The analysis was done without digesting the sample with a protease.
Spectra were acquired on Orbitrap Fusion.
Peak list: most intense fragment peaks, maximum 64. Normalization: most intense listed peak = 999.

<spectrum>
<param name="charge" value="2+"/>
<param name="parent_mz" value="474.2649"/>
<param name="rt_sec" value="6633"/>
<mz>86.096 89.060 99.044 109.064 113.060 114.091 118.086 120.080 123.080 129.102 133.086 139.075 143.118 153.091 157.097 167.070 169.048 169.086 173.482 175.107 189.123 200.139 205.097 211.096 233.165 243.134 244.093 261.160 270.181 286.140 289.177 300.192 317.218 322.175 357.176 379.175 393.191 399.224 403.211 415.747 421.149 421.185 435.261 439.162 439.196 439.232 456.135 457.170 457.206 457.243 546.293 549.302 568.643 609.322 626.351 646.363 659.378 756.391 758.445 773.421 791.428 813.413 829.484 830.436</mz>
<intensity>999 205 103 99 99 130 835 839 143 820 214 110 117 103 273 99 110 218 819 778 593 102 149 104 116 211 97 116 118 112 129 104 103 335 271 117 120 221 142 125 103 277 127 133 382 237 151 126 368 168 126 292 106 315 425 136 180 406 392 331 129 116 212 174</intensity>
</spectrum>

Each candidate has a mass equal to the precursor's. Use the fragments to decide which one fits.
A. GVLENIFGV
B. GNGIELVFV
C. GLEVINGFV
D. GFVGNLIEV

Choose A, GVLENIFGV.

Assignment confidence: 99%
Peak assignments: [(118.09, "y1"), (175.11, "y2"), (322.18, "y3"), (435.26, "y4"), (549.30, "y5"), (791.43, "y7"), (157.10, "b2"), (270.18, "b3"), (399.22, "b4"), (626.35, "b6"), (773.42, "b7"), (830.44, "b8"), (609.32, "b6-NH3"), (756.39, "b7-NH3"), (813.41, "b8-NH3"), (129.10, "a2"), (205.10, "FG internal"), (233.17, "IF-CO internal"), (243.13, "LE internal"), (244.09, "EN internal"), (261.16, "IF internal"), (357.18, "LEN internal"), (86.10, "L/I immonium"), (120.08, "F immonium")]